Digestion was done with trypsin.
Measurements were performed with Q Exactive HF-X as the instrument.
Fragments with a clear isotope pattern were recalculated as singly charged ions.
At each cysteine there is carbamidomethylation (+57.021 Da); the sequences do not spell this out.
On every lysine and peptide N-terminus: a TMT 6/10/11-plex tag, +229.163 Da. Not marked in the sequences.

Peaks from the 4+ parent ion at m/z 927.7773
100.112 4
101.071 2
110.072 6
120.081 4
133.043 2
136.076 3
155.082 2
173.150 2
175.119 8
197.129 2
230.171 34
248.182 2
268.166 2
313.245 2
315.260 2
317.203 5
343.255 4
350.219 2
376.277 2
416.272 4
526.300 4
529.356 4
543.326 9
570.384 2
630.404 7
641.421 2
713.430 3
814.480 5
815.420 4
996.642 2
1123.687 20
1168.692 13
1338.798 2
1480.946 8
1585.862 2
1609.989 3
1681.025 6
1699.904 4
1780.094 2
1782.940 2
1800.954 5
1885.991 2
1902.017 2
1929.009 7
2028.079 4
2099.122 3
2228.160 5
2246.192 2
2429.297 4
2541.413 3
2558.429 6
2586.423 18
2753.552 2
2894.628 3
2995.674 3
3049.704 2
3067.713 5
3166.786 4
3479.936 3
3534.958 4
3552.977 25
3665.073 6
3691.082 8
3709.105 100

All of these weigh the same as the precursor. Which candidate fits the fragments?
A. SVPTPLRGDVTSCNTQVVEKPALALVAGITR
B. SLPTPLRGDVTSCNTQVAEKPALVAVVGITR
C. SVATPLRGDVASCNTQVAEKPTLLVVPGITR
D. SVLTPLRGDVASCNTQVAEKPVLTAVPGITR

Candidate D: SVLTPLRGDVASCNTQVAEKPVLTAVPGITR. Ion types: b and y; matched: 3 for A, 3 for B, 4 for C and 25 for D.

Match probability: 99%
Peak assignments:
y(1): 175.119
y(5): 543.326
y(7): 713.430
y(8): 814.480
y(11): 1123.687
y(12): 1480.946
y(13): 1609.989
y(14): 1681.025
y(15): 1780.094
b(1): 317.203
b(2): 416.272
b(3): 529.356
b(4): 630.404
b(7): 996.642
b(9): 1168.692
b(11): 1338.798
b(13): 1585.862
b(14): 1699.904
b(15): 1800.954
b(16): 1929.009
b(17): 2028.079
b(18): 2099.122
b(19): 2228.160
b(23): 2894.628
b(24): 2995.674
y(5)-NH3: 526.300
b(15)-H2O: 1782.940
b(25)-NH3: 3049.704
int. AVP: 268.166
Q immonium: 101.071
C(cam) immonium: 133.043
whole tag: 230.171